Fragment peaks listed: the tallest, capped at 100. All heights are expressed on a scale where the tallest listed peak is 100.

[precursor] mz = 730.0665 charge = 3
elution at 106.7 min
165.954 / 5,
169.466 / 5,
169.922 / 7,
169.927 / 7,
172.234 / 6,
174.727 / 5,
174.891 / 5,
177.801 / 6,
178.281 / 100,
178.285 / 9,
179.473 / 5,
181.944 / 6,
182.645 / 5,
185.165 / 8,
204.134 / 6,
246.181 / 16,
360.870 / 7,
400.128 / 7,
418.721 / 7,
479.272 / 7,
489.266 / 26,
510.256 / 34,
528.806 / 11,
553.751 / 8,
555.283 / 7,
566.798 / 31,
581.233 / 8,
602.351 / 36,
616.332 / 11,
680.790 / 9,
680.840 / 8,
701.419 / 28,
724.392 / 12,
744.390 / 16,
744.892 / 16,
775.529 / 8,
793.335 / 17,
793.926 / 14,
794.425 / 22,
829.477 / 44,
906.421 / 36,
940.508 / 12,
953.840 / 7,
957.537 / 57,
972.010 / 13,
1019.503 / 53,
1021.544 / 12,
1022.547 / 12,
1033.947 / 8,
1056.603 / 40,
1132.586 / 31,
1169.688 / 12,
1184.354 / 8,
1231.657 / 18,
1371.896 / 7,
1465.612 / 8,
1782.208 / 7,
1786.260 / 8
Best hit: SDDKEAFLLLVQQVINEVK, probability 99%
Chemical formula: C98H162N24O32 | Calculated monoisotopic mass: 2187.1787 Da | Explained intensity: 66% | Bond coverage: 11 of 18 | From protein: Probable flagellar assembly protein FliH (fliH, P23449) | Residues: 109-127 | Species: Bacillus subtilis | Order taken from the database: S1-F7, N16-E17
What each peak is: y2 at 246.18, y4 at 489.27, y5 at 602.35, y6 at 701.42, y7 at 829.48, y8 at 957.54, y8 2+ at 479.27, y9 at 1056.60, y9 2+ at 528.81, y10 at 1169.69, b7 at 793.34, b8 at 906.42, b9 at 1019.50, b9 2+ at 510.26, b10 at 1132.59, b10 2+ at 566.80, b11 at 1231.66, b11 2+ at 616.33, b13 2+ at 744.39, b14 2+ at 793.93, b17 2+ at 972.01, b18 2+ at 1021.54, y8-NH3 at 940.51, precursor-NH3 3+ at 724.39, b13 2+ isotope at 744.89, b14 2+ isotope at 794.43

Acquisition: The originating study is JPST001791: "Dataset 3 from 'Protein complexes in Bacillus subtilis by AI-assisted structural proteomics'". The sample was obtained from Bacillus subtilis subsp. subtilis str. 168. Recorded for this sample: strain: 168; material: cells, soluble proteome; treatment: in-cell crosslinking with DSSO; extract: crosslinked peptides enriched by cation exchange and size exclusion chromatography. Enzyme: trypsin. Acquired on Orbitrap Fusion Lumos.